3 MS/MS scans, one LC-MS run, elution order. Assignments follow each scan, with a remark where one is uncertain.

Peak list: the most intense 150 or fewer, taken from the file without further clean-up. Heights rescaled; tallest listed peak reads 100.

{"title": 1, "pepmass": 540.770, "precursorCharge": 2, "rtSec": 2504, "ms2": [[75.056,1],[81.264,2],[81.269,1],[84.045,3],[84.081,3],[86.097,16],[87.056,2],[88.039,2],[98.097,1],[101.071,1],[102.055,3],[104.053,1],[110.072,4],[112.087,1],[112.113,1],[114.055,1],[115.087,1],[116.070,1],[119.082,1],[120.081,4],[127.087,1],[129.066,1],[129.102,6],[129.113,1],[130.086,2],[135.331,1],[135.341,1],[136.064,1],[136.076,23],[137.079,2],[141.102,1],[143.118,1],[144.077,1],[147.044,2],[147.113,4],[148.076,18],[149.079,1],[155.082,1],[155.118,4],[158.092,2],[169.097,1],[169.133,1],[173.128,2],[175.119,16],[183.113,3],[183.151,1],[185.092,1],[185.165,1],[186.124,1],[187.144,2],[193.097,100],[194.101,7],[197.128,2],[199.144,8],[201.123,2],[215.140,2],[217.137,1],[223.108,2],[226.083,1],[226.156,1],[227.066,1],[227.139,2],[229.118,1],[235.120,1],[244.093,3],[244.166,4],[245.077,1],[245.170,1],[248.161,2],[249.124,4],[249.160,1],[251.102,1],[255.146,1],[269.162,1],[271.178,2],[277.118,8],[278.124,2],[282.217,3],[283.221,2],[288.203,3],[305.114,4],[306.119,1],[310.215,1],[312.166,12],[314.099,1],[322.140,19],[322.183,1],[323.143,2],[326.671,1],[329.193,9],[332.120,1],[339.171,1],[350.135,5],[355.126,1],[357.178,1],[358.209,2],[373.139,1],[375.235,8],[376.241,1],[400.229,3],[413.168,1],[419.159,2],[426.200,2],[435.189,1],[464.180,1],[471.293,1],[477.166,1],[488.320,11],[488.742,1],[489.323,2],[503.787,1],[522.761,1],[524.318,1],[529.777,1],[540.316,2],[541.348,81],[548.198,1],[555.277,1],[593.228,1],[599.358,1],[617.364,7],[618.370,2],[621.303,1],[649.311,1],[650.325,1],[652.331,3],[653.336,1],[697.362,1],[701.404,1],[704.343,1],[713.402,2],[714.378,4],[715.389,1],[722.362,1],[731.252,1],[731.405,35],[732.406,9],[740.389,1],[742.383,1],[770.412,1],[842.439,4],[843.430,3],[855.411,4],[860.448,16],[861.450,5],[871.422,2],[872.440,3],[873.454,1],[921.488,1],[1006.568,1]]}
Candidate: [Carbamidomethyl]-YENELSLR
Estimated confidence: 0.85
Matched peaks: 175.119: y1, 288.203: y2, 375.235: y3, 488.320: y4, 617.364: y5, 731.405: y6, 860.448: y7, 350.135: b2, 464.180: b3, 158.092: y1-NH3, 271.178: y2-NH3, 358.209: y3-NH3, 471.293: y4-NH3, 599.358: y5-H2O, 713.402: y6-H2O, 714.378: y6-NH3, 842.439: y7-H2O, 193.097: a1, 322.140: a2, 173.128: internal LS-CO, 183.113: internal LS-H2O, 201.123: internal LS, 226.083: internal EN-H2O, 244.093: internal EN, 357.178: internal NEL, 84.045: Imm-E-H2O, 86.097: Imm-L/I, 87.056: Imm-N, 102.055: Imm-E, 112.087: Imm-R-NH3, 129.113: Imm-R, 136.076: Imm-Y, 137.079: Imm-Y M+1, 194.101: a1 M+1, 323.143: a2 M+1, 376.241: y3 M+1, 489.323: y4 M+1, 618.370: y5 M+1, 732.406: y6 M+1, 861.450: y7 M+1

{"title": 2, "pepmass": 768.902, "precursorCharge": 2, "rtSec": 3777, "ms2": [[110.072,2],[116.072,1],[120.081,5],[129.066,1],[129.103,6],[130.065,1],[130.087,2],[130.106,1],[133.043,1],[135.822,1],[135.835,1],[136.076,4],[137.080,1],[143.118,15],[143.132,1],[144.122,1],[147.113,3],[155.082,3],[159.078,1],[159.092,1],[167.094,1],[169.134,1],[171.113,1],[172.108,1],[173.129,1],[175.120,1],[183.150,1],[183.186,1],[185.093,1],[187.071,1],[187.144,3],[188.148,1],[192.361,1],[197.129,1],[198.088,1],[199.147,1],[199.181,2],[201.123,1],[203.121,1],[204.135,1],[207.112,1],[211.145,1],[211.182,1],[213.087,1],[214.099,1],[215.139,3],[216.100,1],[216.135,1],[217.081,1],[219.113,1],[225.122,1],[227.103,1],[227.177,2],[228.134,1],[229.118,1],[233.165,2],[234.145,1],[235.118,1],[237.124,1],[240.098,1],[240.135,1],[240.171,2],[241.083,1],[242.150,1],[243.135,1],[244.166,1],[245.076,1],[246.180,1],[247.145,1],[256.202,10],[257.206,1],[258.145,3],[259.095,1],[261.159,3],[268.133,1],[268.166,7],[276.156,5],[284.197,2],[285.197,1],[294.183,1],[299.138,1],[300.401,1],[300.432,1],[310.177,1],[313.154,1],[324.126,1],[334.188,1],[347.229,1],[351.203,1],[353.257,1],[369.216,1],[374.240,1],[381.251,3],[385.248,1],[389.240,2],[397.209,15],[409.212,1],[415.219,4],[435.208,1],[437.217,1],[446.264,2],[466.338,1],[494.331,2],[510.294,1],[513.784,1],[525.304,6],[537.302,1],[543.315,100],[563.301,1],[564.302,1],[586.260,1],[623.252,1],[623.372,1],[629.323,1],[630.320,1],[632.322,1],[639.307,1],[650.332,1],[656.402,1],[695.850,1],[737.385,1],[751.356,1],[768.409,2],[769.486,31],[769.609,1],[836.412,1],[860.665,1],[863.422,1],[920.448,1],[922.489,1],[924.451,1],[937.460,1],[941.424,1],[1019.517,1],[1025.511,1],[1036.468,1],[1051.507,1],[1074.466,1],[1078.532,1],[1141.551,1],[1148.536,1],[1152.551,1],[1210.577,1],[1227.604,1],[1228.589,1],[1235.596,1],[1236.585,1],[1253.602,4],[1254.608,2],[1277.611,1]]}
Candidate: [Carbamidomethyl]-IITTNTWSSELSK
Estimated confidence: 0.20
Other contenders: [Carbamidomethyl]-ILTTNTWSSELSK (confidence 0.20)
Leucine and isoleucine cannot be told apart here.
Matched peaks, assuming the first: 147.113: y1, 234.145: y2, 347.229: y3, 563.301: y5, 650.332: y6, 836.412: y7, 937.460: y8, 1051.507: y9, 1152.551: y10, 1253.602: y11, 171.113: b1, 284.197: b2, 385.248: b3, 129.103: y1-H2O, 130.087: y1-NH3, 216.135: y2-H2O, 632.322: y6-H2O, 920.448: y8-NH3, 1235.596: y11-H2O, 1236.585: y11-NH3, 143.118: a1, 256.202: a2, 159.092: Imm-W, 130.106: y1-H2O M+1, 144.122: a1 M+1, 257.206: a2 M+1, 564.302: y5 M+1, 1254.608: y11 M+1

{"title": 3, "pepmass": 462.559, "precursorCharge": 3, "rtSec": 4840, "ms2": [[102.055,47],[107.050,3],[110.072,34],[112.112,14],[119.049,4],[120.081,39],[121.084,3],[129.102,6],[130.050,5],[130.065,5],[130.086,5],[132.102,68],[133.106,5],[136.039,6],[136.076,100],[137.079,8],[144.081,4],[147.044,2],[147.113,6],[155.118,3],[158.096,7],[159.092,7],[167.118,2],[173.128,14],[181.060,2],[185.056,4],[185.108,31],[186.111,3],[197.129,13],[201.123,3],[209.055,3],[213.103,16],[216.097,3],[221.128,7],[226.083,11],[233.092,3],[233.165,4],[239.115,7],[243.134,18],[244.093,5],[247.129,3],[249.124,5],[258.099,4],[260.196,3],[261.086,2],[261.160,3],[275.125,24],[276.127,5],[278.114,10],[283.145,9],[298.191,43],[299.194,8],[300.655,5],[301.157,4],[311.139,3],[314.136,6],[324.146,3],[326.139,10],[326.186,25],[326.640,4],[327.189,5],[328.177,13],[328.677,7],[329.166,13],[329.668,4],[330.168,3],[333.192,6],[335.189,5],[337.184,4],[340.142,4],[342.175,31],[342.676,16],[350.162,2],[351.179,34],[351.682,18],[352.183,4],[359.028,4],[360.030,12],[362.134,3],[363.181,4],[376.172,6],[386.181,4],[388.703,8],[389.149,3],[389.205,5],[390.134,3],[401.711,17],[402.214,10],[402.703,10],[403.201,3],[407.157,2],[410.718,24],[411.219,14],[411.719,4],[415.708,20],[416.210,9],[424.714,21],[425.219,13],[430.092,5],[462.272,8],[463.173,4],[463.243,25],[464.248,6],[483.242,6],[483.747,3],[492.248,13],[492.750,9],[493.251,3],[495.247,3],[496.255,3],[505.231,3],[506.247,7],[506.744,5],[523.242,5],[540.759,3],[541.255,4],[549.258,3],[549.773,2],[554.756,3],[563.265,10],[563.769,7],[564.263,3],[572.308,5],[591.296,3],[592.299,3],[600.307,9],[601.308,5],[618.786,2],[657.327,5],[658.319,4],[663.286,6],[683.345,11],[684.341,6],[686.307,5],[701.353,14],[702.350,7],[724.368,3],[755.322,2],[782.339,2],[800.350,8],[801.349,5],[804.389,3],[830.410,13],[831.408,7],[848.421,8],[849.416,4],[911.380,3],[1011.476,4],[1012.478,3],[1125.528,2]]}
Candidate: IWYHTFYNEL
Estimated confidence: 0.90
Matched peaks: 132.102: y1, 600.307: b4, 300.655: b4^2, 701.353: b5, 351.179: b5^2, 848.421: b6, 424.714: b6^2, 1011.476: b7, 506.247: b7^2, 1125.528: b8, 563.265: b8^2, 243.134: y2-H2O, 683.345: b5-H2O, 342.175: b5-H2O^2, 830.410: b6-H2O, 415.708: b6-H2O^2, 554.756: b8-NH3^2, 618.786: b9-H2O^2, 572.308: a4, 239.115: internal HT, 102.055: Imm-E, 110.072: Imm-H, 120.081: Imm-F, 136.076: Imm-Y, 159.092: Imm-W, 121.084: Imm-F M+1, 133.106: y1 M+1, 137.079: Imm-Y M+1, 301.157: b4^2 M+1, 342.676: b5-H2O^2 M+1, 351.682: b5^2 M+1, 352.183: b5^2 M+2, 416.210: b6-H2O^2 M+1, 425.219: b6^2 M+1, 506.744: b7^2 M+1, 563.769: b8^2 M+1, 601.308: b4 M+1, 702.350: b5 M+1, 831.408: b6-H2O M+1, 1012.478: b7 M+1

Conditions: The study evaluates automated de novo peptide sequencing as a way to judge whether tandem mass spectra contain peptide spectra and whether a protein sequence database suits a sample from unsequenced species or mixed communities. Various samples were analysed, including human cells, nematodes, insects, cave bear bone, fish hydrogel and glacial silt; this run is the ampullae of Lorenzini hydrogel from a little skate. Hydrogel squeezed from ampullae of Lorenzini, diluted in PPS surfactant/Tris, reduced (TCEP), alkylated (iodoacetamide), trypsin digested overnight, acidified, MCX solid phase extraction; label-free data-dependent LC-MS/MS on Orbitrap. Sample details: organism: Leucoraja erinacea (little skate); material: ampullae of Lorenzini hydrogel; extract: tryptic digest, MCX solid phase extraction. Proteins were digested with trypsin. The spectra were recorded with HCD fragmentation.